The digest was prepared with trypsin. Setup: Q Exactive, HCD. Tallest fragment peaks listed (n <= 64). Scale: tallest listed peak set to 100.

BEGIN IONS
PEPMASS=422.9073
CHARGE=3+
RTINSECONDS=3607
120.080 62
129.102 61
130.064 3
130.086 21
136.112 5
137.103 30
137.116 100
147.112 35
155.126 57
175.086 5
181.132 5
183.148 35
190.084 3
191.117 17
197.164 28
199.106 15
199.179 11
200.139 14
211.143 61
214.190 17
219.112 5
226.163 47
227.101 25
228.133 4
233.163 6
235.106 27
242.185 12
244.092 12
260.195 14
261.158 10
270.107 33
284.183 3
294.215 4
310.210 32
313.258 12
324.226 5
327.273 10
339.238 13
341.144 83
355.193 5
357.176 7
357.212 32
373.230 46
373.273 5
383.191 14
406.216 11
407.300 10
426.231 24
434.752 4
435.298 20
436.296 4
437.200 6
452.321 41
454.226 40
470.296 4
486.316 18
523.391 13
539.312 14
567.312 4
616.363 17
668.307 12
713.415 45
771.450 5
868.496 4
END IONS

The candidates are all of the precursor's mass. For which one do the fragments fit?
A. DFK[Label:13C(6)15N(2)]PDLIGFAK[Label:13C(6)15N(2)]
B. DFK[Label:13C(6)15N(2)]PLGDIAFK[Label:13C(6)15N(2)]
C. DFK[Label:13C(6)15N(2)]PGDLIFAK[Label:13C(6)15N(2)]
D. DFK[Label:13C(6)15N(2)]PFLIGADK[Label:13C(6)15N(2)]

Answer: C
Ion types: b and y; matched: 6 for A, 6 for B, 8 for C and 4 for D.

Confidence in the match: 99%
Ions assigned: 155.126 (y(1)); 226.163 (y(2)); 373.230 (y(3)); 486.316 (y(4)); 771.450 (y(7)); 868.496 (y(8)); 434.752 (y(8)++); 668.307 (b(6)); 137.116 (y(1)-H2O); 235.106 (a(2)); 270.107 (PGD internal); 383.191 (PGDL internal); 406.216 (K[Label:13C(6)15N(2)]PGD internal); 120.080 (immonium F)